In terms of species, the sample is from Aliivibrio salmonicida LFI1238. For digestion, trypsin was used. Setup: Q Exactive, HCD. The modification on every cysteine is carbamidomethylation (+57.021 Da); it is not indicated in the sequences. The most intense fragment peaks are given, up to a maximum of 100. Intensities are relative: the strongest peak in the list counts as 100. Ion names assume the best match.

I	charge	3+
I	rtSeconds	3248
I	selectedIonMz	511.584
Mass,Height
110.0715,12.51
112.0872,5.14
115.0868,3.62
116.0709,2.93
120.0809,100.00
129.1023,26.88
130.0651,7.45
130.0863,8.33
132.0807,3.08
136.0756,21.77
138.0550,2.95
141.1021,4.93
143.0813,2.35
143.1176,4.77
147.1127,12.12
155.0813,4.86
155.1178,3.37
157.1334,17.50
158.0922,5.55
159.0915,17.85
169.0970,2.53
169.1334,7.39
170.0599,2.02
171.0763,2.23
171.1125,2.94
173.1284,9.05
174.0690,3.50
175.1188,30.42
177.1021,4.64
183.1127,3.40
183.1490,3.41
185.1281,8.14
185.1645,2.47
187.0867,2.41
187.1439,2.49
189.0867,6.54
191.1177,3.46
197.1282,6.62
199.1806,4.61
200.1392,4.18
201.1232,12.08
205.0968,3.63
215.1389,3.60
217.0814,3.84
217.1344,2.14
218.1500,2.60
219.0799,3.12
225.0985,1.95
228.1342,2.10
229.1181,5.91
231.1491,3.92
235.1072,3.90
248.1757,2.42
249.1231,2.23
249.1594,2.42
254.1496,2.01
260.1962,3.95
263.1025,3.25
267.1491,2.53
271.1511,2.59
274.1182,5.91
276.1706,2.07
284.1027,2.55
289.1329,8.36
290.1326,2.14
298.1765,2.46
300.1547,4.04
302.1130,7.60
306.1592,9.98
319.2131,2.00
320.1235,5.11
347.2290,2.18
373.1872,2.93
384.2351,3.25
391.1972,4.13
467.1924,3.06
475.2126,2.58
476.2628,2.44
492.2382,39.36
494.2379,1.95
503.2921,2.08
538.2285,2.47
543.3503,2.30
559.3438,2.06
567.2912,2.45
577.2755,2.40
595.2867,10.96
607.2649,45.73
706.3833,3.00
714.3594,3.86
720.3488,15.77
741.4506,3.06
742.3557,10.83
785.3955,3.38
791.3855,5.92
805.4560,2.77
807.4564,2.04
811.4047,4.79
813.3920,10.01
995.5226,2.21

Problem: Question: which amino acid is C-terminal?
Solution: Arginine (R)

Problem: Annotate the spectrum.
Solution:
Imm-R-NH3	112.0872
Imm-F	120.0809
internal AI-CO	157.1334
y1-NH3	158.0922
Imm-W	159.0915
y1	175.1188
internal FG-CO	177.1021
internal AI	185.1281
internal ID-CO	201.1232
internal FG	205.0968
internal ID	229.1181
internal FD-CO	235.1072
a2	248.1757
internal FD	263.1025
internal DW-CO	274.1182
b2	276.1706
y2-NH3	289.1329
internal AID	300.1547
internal DW	302.1130
y2	306.1592
internal DFG	320.1235
b3-H2O	373.1872
b3	391.1972
internal FDFG	467.1924
y3-NH3	475.2126
y3	492.2382
a5	567.2912
b5-H2O	577.2755
b5	595.2867
y4	607.2649
a6	714.3594
y5	720.3488
b6	742.3557
a7	785.3955
y6	791.3855
b7	813.3920

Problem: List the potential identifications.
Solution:
1) KFDFGFAIDWMR (confident)

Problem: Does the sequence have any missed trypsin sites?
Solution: 1 (after K1).

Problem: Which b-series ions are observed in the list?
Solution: b2, b3, b5, b6 and b7.

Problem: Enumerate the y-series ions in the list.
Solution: y1, y2, y3, y4, y5 and y6.